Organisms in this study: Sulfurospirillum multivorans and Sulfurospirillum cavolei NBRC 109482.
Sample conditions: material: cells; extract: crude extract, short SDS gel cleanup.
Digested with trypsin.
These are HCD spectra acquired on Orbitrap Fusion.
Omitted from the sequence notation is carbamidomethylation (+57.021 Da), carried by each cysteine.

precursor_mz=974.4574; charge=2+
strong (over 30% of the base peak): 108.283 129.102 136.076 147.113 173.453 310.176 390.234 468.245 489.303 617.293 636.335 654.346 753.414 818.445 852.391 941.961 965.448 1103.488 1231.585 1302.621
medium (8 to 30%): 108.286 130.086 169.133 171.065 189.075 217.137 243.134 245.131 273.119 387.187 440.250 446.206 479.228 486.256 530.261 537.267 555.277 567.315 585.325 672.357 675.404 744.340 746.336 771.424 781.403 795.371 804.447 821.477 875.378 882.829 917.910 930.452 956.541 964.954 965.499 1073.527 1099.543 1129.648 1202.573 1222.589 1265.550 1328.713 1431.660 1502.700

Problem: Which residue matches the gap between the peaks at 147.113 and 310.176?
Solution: Delta = 163.063; match: tyrosine (Y) (residue mass 163.063).

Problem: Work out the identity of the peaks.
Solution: 852.391 = y15++, 129.102 = y1-H2O, 310.176 = y2, 136.076 = imm Y, 1103.488 = y9, 1302.621 = y11, 617.293 = y5, 147.113 = y1, 965.448 = prec-H2O++, 1231.585 = y10, 217.137 = a2, 1431.660 = y12, 245.131 = b2, 486.256 = KEVE internal, 917.910 = y16++, 537.267 = b10++, 875.378 = y7, 530.261 = y4, 795.371 = y14++, 746.336 = y6, 1073.527 = b10, 1502.700 = y13, 130.086 = y1-NH3, 1202.573 = b11, 446.206 = b4, 273.119 = NSA internal

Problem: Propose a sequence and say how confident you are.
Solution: LMNSAEAKEVEESGYYK (confidence 99%)

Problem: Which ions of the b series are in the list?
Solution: b2, b4, b10 and b11.

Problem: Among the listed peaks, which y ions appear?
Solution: y1, y2, y4, y5, y6, y7, y9, y10, y11, y12, y13, y14, y15 and y16.